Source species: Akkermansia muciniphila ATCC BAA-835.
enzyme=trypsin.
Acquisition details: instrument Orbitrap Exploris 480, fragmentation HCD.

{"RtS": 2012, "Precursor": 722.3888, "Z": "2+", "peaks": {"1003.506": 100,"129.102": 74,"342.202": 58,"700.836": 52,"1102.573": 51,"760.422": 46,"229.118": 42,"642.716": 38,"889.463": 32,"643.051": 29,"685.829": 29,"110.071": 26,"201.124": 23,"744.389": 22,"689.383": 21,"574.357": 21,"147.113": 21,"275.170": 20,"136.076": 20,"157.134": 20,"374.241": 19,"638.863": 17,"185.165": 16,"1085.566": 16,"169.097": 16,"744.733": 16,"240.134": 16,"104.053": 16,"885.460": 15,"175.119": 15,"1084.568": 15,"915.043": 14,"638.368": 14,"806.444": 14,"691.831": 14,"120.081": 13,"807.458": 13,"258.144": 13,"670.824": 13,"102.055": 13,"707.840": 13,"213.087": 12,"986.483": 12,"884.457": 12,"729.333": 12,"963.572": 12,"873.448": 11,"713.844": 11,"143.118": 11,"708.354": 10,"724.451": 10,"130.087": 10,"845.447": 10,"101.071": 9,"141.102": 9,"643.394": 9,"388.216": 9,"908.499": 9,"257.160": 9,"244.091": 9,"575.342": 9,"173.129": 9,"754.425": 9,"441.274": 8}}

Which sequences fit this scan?
LDIVNEADSLVQK (confidence 0.99)

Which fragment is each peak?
{"Q immonium": 101.071, "E immonium": 102.055, "y1-H2O": 129.102, "y1-NH3": 130.087, "y1": 147.113, "a2": 201.124, "b2": 229.118, "internal NE": 244.091, "y2-H2O": 257.160, "y2-NH3": 258.144, "y2": 275.170, "b3": 342.202, "y3": 374.241, "b4": 441.274, "y5": 574.357, "y6": 689.383, "y7": 760.422, "y8": 889.463, "y9-NH3": 986.483, "y9": 1003.506, "y10-H2O": 1084.568, "y10-H2O iso1": 1085.566, "y10": 1102.573}

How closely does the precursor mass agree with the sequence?
By calculation the m/z is 722.3881, which means an error of +1.0 ppm.

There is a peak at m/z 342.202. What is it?
What appears at m/z 342.202 is b3, namely the first 3 residues (LDI), charge 1+.

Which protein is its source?
Uncharacterized protein (Amuc_0164, B2ULW4), residues 8 to 20.